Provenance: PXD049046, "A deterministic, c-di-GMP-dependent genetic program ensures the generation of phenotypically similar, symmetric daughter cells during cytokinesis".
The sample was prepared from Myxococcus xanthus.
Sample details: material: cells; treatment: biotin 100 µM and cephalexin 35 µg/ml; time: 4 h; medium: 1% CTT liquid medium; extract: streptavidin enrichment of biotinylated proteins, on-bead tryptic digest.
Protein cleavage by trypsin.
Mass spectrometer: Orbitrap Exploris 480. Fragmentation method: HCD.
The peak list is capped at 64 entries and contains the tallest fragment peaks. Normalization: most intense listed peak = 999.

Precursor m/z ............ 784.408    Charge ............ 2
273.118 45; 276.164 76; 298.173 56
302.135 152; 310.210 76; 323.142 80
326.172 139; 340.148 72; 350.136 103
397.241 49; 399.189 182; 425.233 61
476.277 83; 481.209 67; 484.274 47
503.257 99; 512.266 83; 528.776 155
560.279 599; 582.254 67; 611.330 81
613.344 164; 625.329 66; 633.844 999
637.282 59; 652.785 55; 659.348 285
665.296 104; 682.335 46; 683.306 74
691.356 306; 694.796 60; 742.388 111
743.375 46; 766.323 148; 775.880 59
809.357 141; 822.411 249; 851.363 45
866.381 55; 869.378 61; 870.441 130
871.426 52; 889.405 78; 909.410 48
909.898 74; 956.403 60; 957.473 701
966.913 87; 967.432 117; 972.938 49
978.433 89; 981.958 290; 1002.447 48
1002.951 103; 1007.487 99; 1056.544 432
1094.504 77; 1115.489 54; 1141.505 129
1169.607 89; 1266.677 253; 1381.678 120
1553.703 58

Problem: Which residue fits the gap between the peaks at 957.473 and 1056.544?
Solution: The residue mass of valine (V) is 99.068, which matches the gap of 99.071.

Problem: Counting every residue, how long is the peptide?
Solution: It has 14 residues.

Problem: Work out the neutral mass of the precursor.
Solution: It comes to 1566.801 Da, via (m/z − 1.00728) × 2.

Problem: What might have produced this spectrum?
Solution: SVDPIVSQEHSITR
Posterior probability: 0.99
Alternative assignments: none close

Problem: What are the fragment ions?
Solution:
276.164	y2+
302.135	b3+
310.210	internal PIV
326.172	internal DPI
397.241	internal PIVS
399.189	b4+
476.277	y4+
484.274	a5+
512.266	b5+
528.776	y9++
611.330	b6+
613.344	y5+
625.329	y11-NH3++
633.844	y11++
691.356	y12++
742.388	y6+
775.880	parent-NH3++
870.441	y7+
957.473	y8+
1056.544	y9+
1169.607	y10+
1266.677	y11+

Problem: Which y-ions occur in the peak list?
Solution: y2, y4, y5, y6, y7, y8, y9, y10, y11 and y12.